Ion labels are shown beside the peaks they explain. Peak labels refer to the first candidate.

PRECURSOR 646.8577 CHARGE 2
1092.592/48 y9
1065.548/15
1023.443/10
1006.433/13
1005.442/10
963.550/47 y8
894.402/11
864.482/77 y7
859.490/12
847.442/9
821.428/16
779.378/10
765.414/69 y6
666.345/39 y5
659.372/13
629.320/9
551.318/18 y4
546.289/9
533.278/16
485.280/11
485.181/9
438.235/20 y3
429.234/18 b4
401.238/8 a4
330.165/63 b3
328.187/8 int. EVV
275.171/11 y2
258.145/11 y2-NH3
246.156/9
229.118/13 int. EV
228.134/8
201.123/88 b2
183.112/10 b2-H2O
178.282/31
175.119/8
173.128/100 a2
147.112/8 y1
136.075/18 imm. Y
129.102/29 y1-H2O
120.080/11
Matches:
* SLEVVVDLYQK (99%)
Mods: none
Chemical formula: C59H97N13O19
Calculated mass: 1291.7024 Da
Intensity explained: 75%
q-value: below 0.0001
Source protein: Protein MON2 homolog (MON2, Q7Z3U7)
Precursor neutral mass: 1291.701 Da
Residues whose order the peaks leave open: S1-L2

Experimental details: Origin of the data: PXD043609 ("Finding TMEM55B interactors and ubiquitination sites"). The sample originates from Homo sapiens. The peptides come from proteins digested with trypsin. Instrument and fragmentation method: Orbitrap Fusion Lumos, HCD.